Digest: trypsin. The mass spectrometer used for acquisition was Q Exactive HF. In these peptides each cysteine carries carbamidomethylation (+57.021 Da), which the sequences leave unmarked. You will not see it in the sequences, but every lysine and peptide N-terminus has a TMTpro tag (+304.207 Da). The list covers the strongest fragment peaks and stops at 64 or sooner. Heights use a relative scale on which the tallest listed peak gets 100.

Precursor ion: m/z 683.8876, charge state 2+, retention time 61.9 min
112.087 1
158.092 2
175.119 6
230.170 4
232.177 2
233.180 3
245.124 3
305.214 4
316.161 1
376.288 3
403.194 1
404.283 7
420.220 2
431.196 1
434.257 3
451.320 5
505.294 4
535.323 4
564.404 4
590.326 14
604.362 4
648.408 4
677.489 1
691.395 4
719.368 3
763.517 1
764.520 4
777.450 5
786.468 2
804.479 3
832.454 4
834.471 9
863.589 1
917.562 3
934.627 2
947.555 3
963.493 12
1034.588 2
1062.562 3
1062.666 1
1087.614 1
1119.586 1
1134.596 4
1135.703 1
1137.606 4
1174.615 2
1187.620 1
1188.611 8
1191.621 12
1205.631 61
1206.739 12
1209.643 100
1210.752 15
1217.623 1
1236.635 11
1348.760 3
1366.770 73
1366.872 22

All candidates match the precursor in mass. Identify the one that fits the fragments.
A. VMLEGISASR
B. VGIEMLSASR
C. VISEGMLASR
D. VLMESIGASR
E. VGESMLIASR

The answer is A. Number of matched b and y ions: 13 for A, 7 for B, 4 for C, 8 for D and 4 for E.

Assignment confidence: 0.99
Ion assignments:
112.087	immonium R-NH3
158.092	y1-NH3
175.119	y1
245.124	y2-NH3
305.214	intact tag
316.161	y3-NH3
376.288	a1
403.194	y4-NH3
404.283	b1
420.220	y4
535.323	b2
590.326	y6
648.408	b3
719.368	y7
777.450	b4
832.454	y8
834.471	b5
947.555	b6
963.493	y9
1034.588	b7
1087.614	b8-H2O
1366.770	precursor